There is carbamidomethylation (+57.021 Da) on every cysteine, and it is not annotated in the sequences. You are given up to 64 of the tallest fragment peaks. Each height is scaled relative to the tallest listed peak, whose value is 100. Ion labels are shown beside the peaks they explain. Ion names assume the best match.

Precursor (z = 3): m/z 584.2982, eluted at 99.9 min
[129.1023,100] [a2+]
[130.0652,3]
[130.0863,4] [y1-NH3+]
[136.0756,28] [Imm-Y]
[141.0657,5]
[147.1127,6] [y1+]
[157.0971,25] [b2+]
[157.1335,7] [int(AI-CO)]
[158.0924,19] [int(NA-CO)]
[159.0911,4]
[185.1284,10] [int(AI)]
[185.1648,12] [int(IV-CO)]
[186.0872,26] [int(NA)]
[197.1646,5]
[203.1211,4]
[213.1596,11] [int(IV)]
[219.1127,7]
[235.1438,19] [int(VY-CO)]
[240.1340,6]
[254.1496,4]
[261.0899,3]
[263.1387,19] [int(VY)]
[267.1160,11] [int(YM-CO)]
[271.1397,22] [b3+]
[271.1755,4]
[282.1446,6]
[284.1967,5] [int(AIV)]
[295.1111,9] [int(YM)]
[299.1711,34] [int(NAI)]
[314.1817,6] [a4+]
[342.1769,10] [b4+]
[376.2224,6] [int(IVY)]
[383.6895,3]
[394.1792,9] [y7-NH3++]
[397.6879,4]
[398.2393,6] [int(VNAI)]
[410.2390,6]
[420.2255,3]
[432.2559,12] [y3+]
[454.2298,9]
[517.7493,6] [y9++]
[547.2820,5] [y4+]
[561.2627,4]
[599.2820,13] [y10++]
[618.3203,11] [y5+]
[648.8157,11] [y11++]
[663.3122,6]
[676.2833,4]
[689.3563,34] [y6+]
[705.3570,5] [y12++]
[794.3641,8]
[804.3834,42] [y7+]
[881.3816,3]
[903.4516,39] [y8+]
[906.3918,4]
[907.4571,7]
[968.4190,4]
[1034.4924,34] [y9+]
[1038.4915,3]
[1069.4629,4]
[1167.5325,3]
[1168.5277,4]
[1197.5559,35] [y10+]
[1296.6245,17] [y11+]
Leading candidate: GVNAIVYMVDAADREK
Confidence: 0.99
Mods: none
Molecular formula: C75H123N21O25S
Monoisotopic mass: 1749.8720 Da
Error: +0.5 ppm
Bond coverage: 13 of 15
Precursor neutral mass: 1749.873 Da

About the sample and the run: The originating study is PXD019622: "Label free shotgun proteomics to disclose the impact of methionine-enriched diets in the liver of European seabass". Species sampled: Dicentrarchus labrax. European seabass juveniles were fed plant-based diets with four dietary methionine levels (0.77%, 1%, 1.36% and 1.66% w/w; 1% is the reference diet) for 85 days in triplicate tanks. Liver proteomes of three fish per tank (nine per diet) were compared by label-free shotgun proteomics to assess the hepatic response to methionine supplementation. Sample details: material: liver; time: 85 days of feeding. Proteolysis was carried out with trypsin. The experiment used Q Exactive as its mass spectrometer.